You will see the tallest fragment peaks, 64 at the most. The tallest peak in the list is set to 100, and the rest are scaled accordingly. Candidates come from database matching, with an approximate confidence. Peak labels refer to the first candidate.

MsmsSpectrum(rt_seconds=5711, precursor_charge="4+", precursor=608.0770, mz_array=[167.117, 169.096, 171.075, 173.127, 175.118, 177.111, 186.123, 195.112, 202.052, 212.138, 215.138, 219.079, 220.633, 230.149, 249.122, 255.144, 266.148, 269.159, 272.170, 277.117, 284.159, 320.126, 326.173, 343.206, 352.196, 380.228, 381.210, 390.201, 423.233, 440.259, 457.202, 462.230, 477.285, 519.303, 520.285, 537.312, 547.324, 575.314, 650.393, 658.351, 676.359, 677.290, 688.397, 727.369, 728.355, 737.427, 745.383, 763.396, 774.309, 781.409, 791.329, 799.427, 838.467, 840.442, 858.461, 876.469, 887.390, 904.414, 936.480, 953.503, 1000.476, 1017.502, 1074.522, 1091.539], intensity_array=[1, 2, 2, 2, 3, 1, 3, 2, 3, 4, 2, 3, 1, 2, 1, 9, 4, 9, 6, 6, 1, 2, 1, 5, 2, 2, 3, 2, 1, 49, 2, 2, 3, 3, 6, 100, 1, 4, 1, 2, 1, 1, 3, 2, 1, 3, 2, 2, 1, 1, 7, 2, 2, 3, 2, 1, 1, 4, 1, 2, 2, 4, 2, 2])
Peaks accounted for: 537.312 = y5 | 440.259 = y4 | 269.159 = y5++ | 255.144 = y2-NH3 | 791.329 = b7 | 272.170 = y2 | 277.117 = internal FE | 520.285 = y5-NH3 | 343.206 = y3 | 212.138 = internal TK-H2O | 904.414 = b8 | 1017.502 = b9 | 266.148 = internal PPA | 219.079 = b2 | 186.123 = internal GK | 175.118 = y1 | 737.427 = y7 | 230.149 = internal TK | 390.201 = internal FEL | 953.503 = b9-CH4SO | 1000.476 = b9-NH3 | 1074.522 = b10 | 320.126 = b3 | 169.096 = internal PA | 195.112 = internal PP | 215.138 = internal LT | 462.230 = internal GKFE | 838.467 = y8 | 457.202 = internal DNNL | 650.393 = y6 | 774.309 = b7-NH3 | 677.290 = b6 | 423.233 = y4-NH3 | 249.122 = internal FE-CO | 220.633 = y4++ | 167.117 = internal PP-CO | 887.390 = b8-NH3
Peptide call: AM(ox)TKDNNLLGKFELTSIPPAPR
Estimated confidence: very high
Elemental formula: C107H177N29O33S; Monoisotopic mass: 2428.2784 Da; Precursor mass error: +0.2 ppm; Share of listed intensity explained: 83%; Precursor neutral mass: 2428.279 Da; Order not shown by the fragments: A1-M2, K4-N6, K11-L14

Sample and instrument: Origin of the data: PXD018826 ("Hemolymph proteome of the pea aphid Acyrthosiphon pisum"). Biological source: Acyrthosiphon pisum. Conditions of this sample: strain: LL01; material: hemolymph; extract: hemolymph supernatant, 2D gel spot, trypsin digest; fraction: 2D gel spot 7. The sample was digested using trypsin. Acquisition was done on Q Exactive.